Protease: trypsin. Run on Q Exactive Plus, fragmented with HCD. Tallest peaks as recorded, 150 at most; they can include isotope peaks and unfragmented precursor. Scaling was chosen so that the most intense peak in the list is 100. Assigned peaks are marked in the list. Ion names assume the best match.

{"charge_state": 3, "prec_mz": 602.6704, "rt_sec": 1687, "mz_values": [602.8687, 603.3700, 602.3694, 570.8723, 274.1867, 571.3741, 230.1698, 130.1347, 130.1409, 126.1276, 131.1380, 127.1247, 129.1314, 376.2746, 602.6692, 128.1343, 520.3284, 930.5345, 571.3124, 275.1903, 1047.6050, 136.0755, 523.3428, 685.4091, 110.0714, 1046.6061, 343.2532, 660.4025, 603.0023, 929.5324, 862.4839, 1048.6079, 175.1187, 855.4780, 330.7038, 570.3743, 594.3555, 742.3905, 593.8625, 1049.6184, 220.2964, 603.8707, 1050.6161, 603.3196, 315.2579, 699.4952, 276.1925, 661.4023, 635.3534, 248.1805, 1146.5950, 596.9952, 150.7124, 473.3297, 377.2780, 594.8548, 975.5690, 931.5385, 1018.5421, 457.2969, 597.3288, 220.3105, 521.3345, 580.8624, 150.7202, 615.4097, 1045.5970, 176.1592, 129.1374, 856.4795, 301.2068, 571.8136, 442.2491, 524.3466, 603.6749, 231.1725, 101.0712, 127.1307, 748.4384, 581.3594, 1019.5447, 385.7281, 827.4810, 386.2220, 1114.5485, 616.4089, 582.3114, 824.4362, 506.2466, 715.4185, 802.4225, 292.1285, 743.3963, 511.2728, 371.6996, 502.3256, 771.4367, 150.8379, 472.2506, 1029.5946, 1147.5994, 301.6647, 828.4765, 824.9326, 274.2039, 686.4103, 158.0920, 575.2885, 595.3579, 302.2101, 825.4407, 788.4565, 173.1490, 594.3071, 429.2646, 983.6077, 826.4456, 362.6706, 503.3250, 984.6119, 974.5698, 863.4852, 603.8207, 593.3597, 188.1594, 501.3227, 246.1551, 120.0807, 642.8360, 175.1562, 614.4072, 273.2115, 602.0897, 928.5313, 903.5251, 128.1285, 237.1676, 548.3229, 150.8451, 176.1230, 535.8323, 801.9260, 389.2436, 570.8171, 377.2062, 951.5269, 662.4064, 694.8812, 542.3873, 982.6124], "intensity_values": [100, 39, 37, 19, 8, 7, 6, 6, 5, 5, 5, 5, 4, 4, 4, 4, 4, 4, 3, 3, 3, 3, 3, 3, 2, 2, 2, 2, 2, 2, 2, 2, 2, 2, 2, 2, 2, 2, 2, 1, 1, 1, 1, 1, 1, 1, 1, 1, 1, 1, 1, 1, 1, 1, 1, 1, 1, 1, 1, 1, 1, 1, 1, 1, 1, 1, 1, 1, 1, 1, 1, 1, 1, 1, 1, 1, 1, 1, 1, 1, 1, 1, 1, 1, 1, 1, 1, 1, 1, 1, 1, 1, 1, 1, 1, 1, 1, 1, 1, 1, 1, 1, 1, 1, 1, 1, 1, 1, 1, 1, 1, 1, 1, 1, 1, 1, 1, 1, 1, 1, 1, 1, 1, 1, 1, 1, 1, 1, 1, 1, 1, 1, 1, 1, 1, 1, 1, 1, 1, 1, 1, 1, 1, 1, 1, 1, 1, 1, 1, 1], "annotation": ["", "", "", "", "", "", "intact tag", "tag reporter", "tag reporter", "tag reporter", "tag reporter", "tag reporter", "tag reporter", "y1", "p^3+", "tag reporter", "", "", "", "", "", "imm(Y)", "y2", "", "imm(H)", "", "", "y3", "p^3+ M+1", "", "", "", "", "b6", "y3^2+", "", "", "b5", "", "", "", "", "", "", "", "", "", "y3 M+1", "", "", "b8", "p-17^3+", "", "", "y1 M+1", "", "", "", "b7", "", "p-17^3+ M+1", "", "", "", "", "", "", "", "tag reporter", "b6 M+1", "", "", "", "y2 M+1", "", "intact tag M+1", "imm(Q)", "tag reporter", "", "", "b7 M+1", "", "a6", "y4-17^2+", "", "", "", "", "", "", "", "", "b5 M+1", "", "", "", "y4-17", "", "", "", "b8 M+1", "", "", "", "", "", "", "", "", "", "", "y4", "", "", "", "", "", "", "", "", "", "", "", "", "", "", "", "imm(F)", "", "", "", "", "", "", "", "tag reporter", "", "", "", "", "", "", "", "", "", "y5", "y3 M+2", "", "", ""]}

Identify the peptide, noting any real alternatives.
(+229.16)-PTQEGLYQHFK(+229.16)
How sure: near certain, 99%

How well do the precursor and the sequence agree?
The error is +0.9 ppm relative to the theoretical m/z of 602.6699.

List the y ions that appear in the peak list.
y1, y2, y3, y4 and y5.